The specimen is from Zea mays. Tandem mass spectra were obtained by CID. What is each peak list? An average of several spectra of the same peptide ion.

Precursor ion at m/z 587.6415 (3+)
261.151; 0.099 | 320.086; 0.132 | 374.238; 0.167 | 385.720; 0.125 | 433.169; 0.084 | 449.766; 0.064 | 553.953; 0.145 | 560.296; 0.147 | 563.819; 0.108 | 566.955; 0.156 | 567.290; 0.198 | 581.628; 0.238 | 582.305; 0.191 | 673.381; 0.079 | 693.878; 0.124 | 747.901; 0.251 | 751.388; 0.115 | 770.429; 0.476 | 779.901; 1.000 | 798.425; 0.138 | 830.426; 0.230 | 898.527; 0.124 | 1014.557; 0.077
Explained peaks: 261.151: y3 | 374.238: y4 | 560.296: y6 | 673.381: y7 | 770.429: y8 | 385.720: y8(2+) | 898.527: y9 | 449.766: y9(2+) | 563.819: y11(2+) | 693.878: y13(2+) | 751.388: y14(2+) | 779.901: y15(2+) | 830.426: y16(2+) | 553.953: y16(3+) | 747.901: y15-CH4SO(2+) | 798.425: y16-CH4SO(2+) | 581.628: precursor-H2O(3+) | 320.086: internal GDM[+15.9949] | 433.169: internal GDM[+15.9949]I
Possible peptides: {"TTGDM[+15.9949]ILDKPLADIGGK": 0.99}
Mods: oxidation on M5 | Elemental formula: C75H129N19O27S | Share of listed intensity explained: 86% | Bond coverage: 11 of 16 | Stretches of unproven order: M5-I6, L7-D8, A12-D13, G15-K17